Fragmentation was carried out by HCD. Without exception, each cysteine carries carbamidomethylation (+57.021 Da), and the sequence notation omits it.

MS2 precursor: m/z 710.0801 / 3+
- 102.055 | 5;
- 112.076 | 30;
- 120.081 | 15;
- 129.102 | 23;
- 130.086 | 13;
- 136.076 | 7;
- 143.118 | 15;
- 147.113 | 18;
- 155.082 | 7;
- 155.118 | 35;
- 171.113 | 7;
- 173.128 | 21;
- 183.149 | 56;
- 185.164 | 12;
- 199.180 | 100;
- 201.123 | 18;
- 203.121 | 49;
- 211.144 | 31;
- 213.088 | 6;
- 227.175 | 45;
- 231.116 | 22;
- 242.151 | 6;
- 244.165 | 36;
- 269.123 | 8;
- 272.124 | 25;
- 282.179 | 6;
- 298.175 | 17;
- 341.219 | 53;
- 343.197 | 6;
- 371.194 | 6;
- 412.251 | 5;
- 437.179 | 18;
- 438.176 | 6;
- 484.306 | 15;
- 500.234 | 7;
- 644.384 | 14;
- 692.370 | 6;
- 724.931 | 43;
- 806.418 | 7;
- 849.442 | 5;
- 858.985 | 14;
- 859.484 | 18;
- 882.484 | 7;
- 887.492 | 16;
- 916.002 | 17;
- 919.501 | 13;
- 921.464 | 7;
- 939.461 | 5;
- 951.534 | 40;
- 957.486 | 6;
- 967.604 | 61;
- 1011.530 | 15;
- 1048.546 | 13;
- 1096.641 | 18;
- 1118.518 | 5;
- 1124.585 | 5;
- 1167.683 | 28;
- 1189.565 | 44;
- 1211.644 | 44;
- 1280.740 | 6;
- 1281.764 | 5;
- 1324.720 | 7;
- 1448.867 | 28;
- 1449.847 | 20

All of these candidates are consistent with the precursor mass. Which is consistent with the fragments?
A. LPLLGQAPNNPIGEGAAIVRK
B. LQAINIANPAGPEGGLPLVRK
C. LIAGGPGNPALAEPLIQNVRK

Option C: LIAGGPGNPALAEPLIQNVRK.

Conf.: almost certain
Peaks accounted for: 147.113 (y_1), 644.384 (y_5), 967.604 (y_8), 484.306 (y_8++), 1096.641 (y_9), 1167.683 (y_10), 1448.867 (y_13), 724.931 (y_13++), 858.985 (y_16++), 887.492 (y_17++), 916.002 (y_18++), 951.534 (y_19++), 227.175 (b_2), 412.251 (b_5), 129.102 (y_1-H2O), 130.086 (y_1-NH3), 199.180 (a_2), 242.151 (int. IAG), 269.123 (int. PGN), 282.179 (int. PAL), 102.055 (Imm-E), 859.484 (y_16++ M+1)